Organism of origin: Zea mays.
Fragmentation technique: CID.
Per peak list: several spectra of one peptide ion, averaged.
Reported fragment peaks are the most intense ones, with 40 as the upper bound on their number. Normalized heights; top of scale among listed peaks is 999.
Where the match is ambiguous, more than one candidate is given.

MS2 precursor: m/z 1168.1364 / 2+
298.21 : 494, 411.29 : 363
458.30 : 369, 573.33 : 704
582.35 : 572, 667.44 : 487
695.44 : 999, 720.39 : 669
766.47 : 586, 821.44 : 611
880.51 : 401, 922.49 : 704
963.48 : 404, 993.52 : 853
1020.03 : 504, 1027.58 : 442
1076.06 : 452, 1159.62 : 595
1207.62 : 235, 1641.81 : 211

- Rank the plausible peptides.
  ALLIGGGIANFTDVATTFN(deam)GIIR (99%)

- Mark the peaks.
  {"458.30": "y4", "573.33": "y5", "720.39": "y6", "821.44": "y7", "922.49": "y8", "993.52": "y9", "1207.62": "y11", "1076.06": "y21(2+)", "298.21": "b3", "411.29": "b4", "582.35": "b7", "695.44": "b8", "766.47": "b9", "880.51": "b10", "1027.58": "b11", "667.44": "a8", "1159.62": "prec-NH3(2+)"}

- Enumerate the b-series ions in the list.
  b3, b4, b7, b8, b9, b10 and b11.